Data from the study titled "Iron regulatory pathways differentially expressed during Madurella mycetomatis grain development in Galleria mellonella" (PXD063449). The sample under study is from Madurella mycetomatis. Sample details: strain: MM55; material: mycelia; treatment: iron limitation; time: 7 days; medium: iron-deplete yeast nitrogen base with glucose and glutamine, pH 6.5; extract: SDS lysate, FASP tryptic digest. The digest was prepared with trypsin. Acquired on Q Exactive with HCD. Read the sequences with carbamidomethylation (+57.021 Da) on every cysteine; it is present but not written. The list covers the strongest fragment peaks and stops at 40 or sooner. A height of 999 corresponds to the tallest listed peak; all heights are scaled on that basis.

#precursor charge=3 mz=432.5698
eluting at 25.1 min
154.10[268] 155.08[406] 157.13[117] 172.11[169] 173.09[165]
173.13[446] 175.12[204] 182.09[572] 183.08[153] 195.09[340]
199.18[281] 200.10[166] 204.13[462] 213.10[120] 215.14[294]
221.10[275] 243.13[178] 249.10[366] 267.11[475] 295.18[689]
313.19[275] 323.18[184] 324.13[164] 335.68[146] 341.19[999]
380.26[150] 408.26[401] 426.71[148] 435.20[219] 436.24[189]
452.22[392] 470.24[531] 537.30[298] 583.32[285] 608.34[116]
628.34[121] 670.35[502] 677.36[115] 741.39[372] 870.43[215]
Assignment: QALIEASIEHGK
Assignment confidence: 99%
PTMs: none
Molecular formula: C56H94N16O19
Theoretical neutral mass: 1294.6881 Da
Precursor error: -0.4 ppm
Intensity explained: 74%
Cleavages seen: 9 of 11
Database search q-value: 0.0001
Fragment annotation:
172.11 a2+
182.09 b2-H2O+
183.08 b2-NH3+
195.09 internal HG
200.10 b2+
204.13 y2+
215.14 internal IE-CO
243.13 internal IE
249.10 internal EH-H2O
267.11 internal EH
295.18 b3-H2O+
313.19 b3+
323.18 y3-H2O+
324.13 internal EHG
335.68 y6++
341.19 y3+
408.26 b4-H2O+
426.71 y8-H2O++
452.22 y4-H2O+
470.24 y4+
537.30 b5-H2O+
583.32 y5+
608.34 b6-H2O+
670.35 y6+
741.39 y7+
870.43 y8+